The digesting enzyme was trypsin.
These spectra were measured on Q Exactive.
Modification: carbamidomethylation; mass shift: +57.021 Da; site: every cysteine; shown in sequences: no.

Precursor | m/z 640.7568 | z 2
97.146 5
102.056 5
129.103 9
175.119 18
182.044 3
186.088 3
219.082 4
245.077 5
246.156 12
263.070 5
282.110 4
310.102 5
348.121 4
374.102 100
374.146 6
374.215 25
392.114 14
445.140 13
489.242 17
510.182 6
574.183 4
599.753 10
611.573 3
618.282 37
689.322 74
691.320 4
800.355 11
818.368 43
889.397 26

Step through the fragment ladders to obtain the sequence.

Precursor m/z 640.7568, charge 2+, neutral mass 1279.499 Da.

y ions: C-terminus first, starting mass water plus a proton (19.018):
y1 175.119: +156.101 = R
y2 246.156: +71.037 = A
y3 374.215: +128.059 = Q
y4 489.242: +115.027 = D
y5 618.282: +129.040 = E
y6 689.322: +71.040 = A
y7 818.368: +129.046 = E
y8 889.397: +71.029 = A
MH+ exceeds the last y ion by 391.11, corresponding to an unassigned stretch

b series, N-terminal residue first, counted from a proton (1.007):
b2 245.077: +244.070 = possibly D + E, or M(+15.99) + P
b3 392.114: +147.037 = M(+15.99)

What the steps support is [244.070 Da]M[+15.9949]AEAEDQAR; they leave the rest open.

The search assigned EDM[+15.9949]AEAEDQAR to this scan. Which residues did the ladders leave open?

- ED: calculated 244.070, observed 244.070
Whole peptide: calculated 1279.499 Da, measured 1279.499.

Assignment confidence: 99%
Matched peaks: 175.12 is y1 | 246.16 is y2 | 374.22 is y3 | 489.24 is y4 | 618.28 is y5 | 689.32 is y6 | 818.37 is y7 | 889.40 is y8 | 245.08 is b2 | 392.11 is b3 | 800.36 is y7-H2O | 374.10 is b3-H2O | 445.14 is b4-H2O | 574.18 is b5-H2O | 102.06 is a1 | 219.08 is int(M[+15.9949]A) | 263.07 is int(DM[+15.9949]) | 348.12 is int(M[+15.9949]AE)